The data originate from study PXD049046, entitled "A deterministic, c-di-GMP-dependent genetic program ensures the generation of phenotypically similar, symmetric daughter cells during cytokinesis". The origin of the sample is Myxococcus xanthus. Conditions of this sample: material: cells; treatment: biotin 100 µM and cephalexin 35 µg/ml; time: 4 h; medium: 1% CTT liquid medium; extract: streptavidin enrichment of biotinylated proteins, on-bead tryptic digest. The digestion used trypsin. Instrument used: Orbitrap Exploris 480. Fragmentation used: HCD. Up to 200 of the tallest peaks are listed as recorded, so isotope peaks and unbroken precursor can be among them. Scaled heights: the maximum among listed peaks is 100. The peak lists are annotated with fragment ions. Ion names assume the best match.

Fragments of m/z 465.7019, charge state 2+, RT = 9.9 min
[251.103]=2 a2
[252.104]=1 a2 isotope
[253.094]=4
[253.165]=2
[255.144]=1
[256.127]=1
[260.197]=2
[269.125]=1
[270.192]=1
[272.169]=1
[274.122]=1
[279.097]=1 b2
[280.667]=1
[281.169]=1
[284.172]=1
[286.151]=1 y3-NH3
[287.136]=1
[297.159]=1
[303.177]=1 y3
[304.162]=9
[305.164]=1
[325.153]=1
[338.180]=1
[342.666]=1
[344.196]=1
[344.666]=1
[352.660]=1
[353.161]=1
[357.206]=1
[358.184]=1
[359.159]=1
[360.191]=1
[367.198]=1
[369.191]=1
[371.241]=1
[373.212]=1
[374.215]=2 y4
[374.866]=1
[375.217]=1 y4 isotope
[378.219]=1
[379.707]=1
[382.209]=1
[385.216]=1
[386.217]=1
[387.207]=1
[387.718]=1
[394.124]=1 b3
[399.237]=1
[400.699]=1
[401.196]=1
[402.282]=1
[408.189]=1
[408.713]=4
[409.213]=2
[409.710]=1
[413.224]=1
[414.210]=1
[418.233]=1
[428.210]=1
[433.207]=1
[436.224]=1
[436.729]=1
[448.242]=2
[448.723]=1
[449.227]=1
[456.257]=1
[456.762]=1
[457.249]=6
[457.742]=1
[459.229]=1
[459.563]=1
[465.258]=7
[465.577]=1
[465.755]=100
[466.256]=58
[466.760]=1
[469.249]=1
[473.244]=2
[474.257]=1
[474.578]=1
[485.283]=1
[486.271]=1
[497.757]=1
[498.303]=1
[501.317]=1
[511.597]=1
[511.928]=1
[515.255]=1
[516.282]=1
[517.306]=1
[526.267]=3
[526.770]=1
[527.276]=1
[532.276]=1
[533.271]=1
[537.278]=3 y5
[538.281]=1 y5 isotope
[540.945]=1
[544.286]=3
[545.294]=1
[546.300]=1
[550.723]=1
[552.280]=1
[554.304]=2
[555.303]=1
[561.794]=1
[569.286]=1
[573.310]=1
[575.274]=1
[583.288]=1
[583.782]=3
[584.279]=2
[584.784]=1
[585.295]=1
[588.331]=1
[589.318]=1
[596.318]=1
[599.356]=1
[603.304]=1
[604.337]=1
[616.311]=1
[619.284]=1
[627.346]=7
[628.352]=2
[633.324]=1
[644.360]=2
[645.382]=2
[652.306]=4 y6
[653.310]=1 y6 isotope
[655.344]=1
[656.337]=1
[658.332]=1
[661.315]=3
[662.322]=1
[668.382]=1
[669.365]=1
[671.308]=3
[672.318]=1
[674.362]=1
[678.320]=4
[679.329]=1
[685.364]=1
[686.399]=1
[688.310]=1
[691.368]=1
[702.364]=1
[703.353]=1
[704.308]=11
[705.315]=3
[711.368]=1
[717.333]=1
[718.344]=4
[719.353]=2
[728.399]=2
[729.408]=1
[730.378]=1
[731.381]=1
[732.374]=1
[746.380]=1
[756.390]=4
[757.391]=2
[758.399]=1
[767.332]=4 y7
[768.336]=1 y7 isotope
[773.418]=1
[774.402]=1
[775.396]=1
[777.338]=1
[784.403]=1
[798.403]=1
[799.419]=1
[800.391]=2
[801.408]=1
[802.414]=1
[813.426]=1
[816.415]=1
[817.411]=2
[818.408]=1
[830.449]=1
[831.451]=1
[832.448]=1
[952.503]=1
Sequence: YDDYAAGR
Confidence: 0.90
Chemical formula: C40H55N11O15
Calculated mass: 929.3879 Da
Error: +1.4 ppm
Backbone bonds with an ion: 5 of 7